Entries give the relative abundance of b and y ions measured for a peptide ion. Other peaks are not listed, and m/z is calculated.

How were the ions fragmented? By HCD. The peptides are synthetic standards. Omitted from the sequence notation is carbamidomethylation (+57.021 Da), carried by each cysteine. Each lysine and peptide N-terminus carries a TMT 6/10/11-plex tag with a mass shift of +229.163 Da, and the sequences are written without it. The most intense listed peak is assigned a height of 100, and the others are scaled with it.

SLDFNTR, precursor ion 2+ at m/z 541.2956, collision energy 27
175.119 27 y1+
276.167 2 y2+
317.202 11 b1+
390.210 1 y3+
430.286 4 b2+
537.278 83 y4+
545.313 100 b3+
652.305 3 y5+
692.382 7 b4+
765.389 4 y6+
806.425 11 b5+
907.472 9 b6+

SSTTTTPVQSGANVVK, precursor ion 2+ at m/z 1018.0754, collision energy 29
376.276 56 y1+
475.344 22 y2+
505.282 17 b3+
574.413 11 y3+
606.330 11 b4+
688.456 17 y4+
707.377 33 b5+
808.425 100 b6+
816.514 11 y6+
903.546 28 y7+
1004.546 28 b8+
1031.605 17 y8+
1132.605 22 b9+
1219.637 6 b10+
1227.726 100 y10+
1328.774 28 y11+
1347.695 6 b12+
1429.821 17 y12+
1530.869 6 y13+
1560.807 11 b14+
1659.875 28 b15+

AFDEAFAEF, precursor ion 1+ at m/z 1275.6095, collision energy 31
301.207 25 b1+
448.276 18 b2+
563.303 100 b3+
692.345 90 b4+
763.382 100 b5+
910.451 87 b6+
981.488 57 b7+
1110.531 47 b8+

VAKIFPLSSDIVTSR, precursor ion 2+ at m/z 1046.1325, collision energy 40
175.119 44 y1+
262.151 10 y2+
329.239 47 b1+
363.199 10 y3+
400.276 27 b2+
462.267 5 y4+
575.351 95 y5+
614.415 11 b7++
657.931 7 b8++
690.378 7 y6+
757.534 66 b3+
758.961 100 b10++
815.503 5 b11++
846.498 7 y13++
864.442 6 y8+
870.618 38 b4+
882.017 10 y14++
977.526 5 y9+
1017.686 30 b5+
1074.579 46 y10+
1221.647 33 y11+
1334.731 19 y12+
1516.914 9 b10+

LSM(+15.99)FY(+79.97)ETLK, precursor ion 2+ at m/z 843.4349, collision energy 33
343.254 97 b1+
376.276 100 y1+
430.286 53 b2+
489.360 27 y2+
577.322 14 b3+
590.407 34 y3+
719.450 20 y4+
724.390 11 b4+
962.480 17 y5+
967.420 7 b5+
1096.462 8 b6+
1109.548 27 y6+
1197.510 10 b7+
1256.583 6 y7+
1310.594 10 b8+
1343.616 18 y8+